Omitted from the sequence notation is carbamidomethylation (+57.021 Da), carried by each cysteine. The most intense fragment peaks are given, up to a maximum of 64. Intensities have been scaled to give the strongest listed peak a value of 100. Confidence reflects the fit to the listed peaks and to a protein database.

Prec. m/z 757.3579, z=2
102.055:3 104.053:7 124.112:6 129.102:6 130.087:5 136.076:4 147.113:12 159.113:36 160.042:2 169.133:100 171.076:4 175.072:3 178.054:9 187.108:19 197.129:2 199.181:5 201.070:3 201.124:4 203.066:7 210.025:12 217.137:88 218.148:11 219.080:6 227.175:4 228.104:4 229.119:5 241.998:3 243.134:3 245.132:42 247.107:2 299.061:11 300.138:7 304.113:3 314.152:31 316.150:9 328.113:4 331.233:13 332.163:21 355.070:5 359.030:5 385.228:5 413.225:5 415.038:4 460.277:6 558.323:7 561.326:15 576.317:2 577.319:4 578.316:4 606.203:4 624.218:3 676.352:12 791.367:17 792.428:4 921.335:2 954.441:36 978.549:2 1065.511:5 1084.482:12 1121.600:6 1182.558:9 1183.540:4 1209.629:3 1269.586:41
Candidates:
- LMSVEYDDTELAK, secure, 99%
Modifications: none | Precursor error: -0.3 ppm | Observed mass: 1512.701 Da | Order taken from the database: L1-M2, V4-E5, Y6-D7
Matched peaks:
  217.137 a2
  245.132 b2
  1269.586 y11
  954.441 y8
  159.113 int. SV-28
  314.152 b3-18
  332.163 b3
  187.108 int. SV
  561.326 y5
  331.233 y3
  147.113 y1
  676.352 y6
  218.148 y2
  1182.558 y10
  316.150 int. SVE
  104.053 imm M
  219.080 int. MS
  460.277 y4
  129.102 y1-18
  130.087 y1-17
  413.225 b4-18
  229.119 int. VE
  136.076 imm Y
  201.124 y2-17
  243.134 int. EL
  102.055 imm E
  201.070 int. MS-18

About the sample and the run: Enzyme: trypsin. These spectra were measured on Orbitrap Fusion. Fragments with a clear isotope pattern were recalculated as singly charged ions.